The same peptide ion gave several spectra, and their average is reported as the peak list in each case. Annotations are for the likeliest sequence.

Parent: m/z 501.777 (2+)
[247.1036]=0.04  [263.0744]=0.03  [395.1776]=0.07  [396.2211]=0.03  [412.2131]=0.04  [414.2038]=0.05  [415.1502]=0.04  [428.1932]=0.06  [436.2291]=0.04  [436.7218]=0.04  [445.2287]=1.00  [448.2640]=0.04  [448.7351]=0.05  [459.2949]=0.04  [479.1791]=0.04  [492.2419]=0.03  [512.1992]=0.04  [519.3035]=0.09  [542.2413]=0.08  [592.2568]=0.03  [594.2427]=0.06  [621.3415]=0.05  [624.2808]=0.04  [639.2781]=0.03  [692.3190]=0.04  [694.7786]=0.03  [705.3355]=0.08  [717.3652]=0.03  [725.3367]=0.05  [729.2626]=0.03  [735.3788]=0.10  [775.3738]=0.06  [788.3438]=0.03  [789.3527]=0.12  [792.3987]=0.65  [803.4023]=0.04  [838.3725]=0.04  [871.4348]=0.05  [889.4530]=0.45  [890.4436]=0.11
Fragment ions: [(445.2287, "y9^2"), (792.3987, "y8"), (889.4530, "y9"), (890.4436, "y9 13C"), (735.3788, "y7"), (519.3035, "y5"), (775.3738, "y8-17"), (871.4348, "y9-18"), (725.3367, "b8-18"), (624.2808, "b7-18"), (436.2291, "y9-18^2"), (448.2640, "y4"), (436.7218, "y9-17^2"), (717.3652, "y7-18")]
Hits:
1. LPGDTASTLK | confident, 99%
Mods: none
Chemical formula: C43H75N11O16
Calculated monoisotopic mass: 1001.5393 Da
Explained intensity: 69%
Bonds covered: 5 of 9
Protein: Homeobox protein knotted-1-like 2 (KNOX2, P56660)
Protein positions: 33-42
Organism: Zea mays
Residues the ladder does not order: D4-T5, S7-K10

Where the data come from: Sample organism: Zea mays. Method used for fragmentation: CID.